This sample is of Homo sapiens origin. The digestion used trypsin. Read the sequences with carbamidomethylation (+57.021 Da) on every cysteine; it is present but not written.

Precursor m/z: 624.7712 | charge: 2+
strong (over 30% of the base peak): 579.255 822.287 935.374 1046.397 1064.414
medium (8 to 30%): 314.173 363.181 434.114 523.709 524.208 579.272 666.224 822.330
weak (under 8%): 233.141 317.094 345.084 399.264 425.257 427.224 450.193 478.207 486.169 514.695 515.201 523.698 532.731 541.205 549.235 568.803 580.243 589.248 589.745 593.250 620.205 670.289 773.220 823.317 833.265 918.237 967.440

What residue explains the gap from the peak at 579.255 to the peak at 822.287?
Observed difference: 243.032. Matching residue: tyrosine (Y) with phosphorylation. Residue mass: 243.030.

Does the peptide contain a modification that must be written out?
Yes, it carries phosphorylation on Y5.

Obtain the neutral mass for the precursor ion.
1247.528 Da, i.e. (m/z − 1.00728) × 2.

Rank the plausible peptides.
AIEIY[Phospho]TDMGR
How sure: 99%

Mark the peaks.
[(363.181, "y3 +MGR"), (478.207, "y4 +D"), (579.255, "y5 +T"), (822.287, "y6 +Y[Phospho]"), (935.374, "y7 +I"), (1064.414, "y8 +E"), (589.248, "y9++ +I"), (314.173, "b3 +AIE"), (670.289, "b5 +IY[Phospho]"), (1046.397, "y8-H2O"), (523.709, "y8-H2O++"), (580.243, "y9-H2O++"), (345.084, "Y[Phospho]T internal"), (589.745, "y9++ iso1")]